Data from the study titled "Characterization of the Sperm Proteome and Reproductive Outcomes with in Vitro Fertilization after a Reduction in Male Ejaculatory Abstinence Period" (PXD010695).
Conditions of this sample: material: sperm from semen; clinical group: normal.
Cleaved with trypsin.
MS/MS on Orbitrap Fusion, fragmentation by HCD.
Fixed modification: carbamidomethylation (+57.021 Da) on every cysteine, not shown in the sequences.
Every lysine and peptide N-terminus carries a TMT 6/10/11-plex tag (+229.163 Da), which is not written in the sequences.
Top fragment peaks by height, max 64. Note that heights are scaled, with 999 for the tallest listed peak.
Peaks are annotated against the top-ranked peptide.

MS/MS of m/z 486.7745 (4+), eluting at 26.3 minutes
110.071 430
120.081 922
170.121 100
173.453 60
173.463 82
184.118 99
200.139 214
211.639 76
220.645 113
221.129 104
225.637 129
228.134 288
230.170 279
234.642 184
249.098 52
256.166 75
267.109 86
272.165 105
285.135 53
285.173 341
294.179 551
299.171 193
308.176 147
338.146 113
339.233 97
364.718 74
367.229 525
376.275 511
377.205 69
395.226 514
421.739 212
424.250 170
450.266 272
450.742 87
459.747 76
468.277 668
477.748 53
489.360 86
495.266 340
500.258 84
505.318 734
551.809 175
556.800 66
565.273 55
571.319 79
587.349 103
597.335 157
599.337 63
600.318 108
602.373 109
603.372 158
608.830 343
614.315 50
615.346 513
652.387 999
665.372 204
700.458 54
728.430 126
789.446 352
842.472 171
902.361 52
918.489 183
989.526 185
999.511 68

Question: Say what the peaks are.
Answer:
ion	m/z
imm H	110.07
imm F	120.08
b1++	184.12
int(LN-CO)	200.14
b2-H2O++	225.64
int(LN)	228.13
tag ion	230.17
b2++	234.64
int(EH-H2O)	249.10
int(EH)	267.11
int(HF)	285.14
b3-H2O++	299.17
b3++	308.18
int(AEH)	338.15
a1	339.23
b4++	364.72
b1	367.23
y1	376.28
y4++	395.23
b5++	421.74
b2-H2O	450.27
y5-H2O++	450.74
y5++	459.75
b2	468.28
y6++	495.27
y2	505.32
y7++	551.81
a3	587.35
b3-H2O	597.34
y8-NH3++	600.32
y8++	608.83
b3	615.35
y3	652.39
y9++	665.37
b4	728.43
y4	789.45
b5	842.47
y5	918.49
y6	989.53

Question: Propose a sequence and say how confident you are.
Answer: {"HTFLNIAEHFEK": "very strong, 99%"}

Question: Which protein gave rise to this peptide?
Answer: Exocyst complex component 2 (EXOC2, Q96KP1), residues 724 to 735.